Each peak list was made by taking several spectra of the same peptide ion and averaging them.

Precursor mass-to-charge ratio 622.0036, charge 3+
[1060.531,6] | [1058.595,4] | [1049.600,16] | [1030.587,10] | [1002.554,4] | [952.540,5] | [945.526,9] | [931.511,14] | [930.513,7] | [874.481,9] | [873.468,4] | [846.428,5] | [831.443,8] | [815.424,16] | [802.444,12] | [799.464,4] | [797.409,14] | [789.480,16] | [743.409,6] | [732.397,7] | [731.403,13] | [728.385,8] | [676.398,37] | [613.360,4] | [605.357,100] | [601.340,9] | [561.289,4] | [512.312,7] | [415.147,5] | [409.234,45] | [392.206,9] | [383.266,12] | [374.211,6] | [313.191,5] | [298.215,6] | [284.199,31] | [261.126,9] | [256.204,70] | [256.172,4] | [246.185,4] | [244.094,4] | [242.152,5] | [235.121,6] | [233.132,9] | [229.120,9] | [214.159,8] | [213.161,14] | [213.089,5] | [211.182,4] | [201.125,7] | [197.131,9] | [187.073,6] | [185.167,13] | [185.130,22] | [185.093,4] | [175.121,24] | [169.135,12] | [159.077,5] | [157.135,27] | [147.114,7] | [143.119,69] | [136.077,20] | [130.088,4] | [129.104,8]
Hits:
  [Carbamidomethyl]-LLVETDSPYLAPVPHR, almost certain, 99%
Modifications: carbamidomethylation on the N-terminus; Formula: C85H134N22O25; Bond coverage: 12 of 15
Peak annotations: imm Y 136.08 | a1 143.12 | internal-LA-28 157.14 | internal-PV-28 169.14 | y1 175.12 | internal-SP 185.09 | internal-LA 185.13 | internal-LV-28 185.17 | internal-PV 197.13 | internal-VE-28 201.13 | internal-LV 213.16 | internal-VE 229.12 | internal-PY-28 233.13 | internal-PH 235.12 | a2 256.20 | internal-PY 261.13 | b2 284.20 | internal-PYL 374.21 | b3 383.27 | y3-17 392.21 | y3 409.23 | b4 512.31 | y5 605.36 | b5 613.36 | y6 676.40 | b6 728.39 | y7 789.48 | b7-18 797.41 | b7 815.42 | y8 952.54 | y9 1049.60

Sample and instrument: Sample organism: Escherichia coli. Which fragmentation method? HCD.